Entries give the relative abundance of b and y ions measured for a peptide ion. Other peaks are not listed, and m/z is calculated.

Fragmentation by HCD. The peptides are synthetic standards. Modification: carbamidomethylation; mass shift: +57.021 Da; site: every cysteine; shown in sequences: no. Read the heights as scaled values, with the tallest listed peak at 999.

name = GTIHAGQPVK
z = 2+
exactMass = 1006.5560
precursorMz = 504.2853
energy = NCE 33
m/z       intensità assegnazione
147.113   490       y1
159.076   70        b2
246.181   100       y2
333.172   100       b7++
343.234   509       y3
368.709   689       y7++
381.698   140       b8++
409.219   190       b4
425.251   130       y8++
480.257   160       b5
528.314   220       y5
537.278   70        b6
599.351   490       y6
665.337   999       b7
736.410   390       y7
762.389   60        b8
849.494   40        y8
861.458   120       b9

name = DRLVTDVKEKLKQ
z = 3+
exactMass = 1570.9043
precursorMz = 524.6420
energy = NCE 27
m/z       intensità assegnazione
147.076   256       y1
275.171   35        y2
387.248   128       y6++
388.255   35        y3
436.782   999       y7++
484.288   23        b4
516.350   46        y4
528.788   35        b9++
585.336   35        b5
592.835   46        b10++
645.393   139       y5
649.377   93        b11++
700.362   581       b6
713.425   221       b12++
773.488   46        y6
799.431   93        b7

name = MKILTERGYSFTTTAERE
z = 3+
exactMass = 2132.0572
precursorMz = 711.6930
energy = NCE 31
m/z       intensità assegnazione
148.060   140       y1
260.143   270       b2
304.162   50        y2
373.227   200       b3
433.204   20        y3
486.311   30        b4
504.241   60        y4
521.246   10        y9++
546.797   20        b9++
590.313   20        b10++
605.289   100       y5
663.847   20        b11++
706.337   150       y6
709.339   50        y12++
714.371   20        b12++
773.860   50        y13++
807.384   120       y7
824.384   290       y14++
880.926   629       y15++
915.459   30        b16++
937.468   999       y16++
954.453   50        y8
993.509   20        b17++
1001.516  100       y17++
1041.485  40        y9
1261.570  20        y11

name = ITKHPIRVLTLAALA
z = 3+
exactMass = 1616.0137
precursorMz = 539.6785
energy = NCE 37
m/z       intensità assegnazione
203.139   310       y2
215.139   120       b2
343.234   90        b3
473.303   50        b8++
480.293   80        b4
520.845   40        y10++
529.845   150       b9++
580.369   599       b10++
636.911   659       b11++
672.429   999       y7
707.948   350       b13++
846.531   30        b7
945.599   50        b8
1058.683  40        b9
1343.852  40        b12
1414.889  40        b13

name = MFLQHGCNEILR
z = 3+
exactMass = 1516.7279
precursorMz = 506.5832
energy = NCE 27
m/z       intensità assegnazione
175.119   50        y1
279.116   120       b2
288.203   40        y2
401.287   50        y3
499.745   380       y8++
530.330   20        y4
563.775   80        y9++
620.317   709       y10++
644.373   40        y5
693.851   999       y11++
804.403   30        y6
861.425   150       y7
998.484   120       y8

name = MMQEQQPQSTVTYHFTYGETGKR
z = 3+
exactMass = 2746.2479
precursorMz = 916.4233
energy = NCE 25
m/z       intensità assegnazione
175.119   34        y1
263.088   57        b2
391.147   114       b3
520.189   91        b4
529.767   23        y9++
598.296   23        y10++
647.347   34        y6
648.248   114       b5
730.352   45        y12++
776.307   159       b6
830.410   23        y14++
873.926   57        y15++
937.955   23        y16++
986.482   999       y17++
1050.511  193       y18++
1058.526  23        y9
1114.540  159       y19++
1179.062  216       y20++
1243.091  102       y21++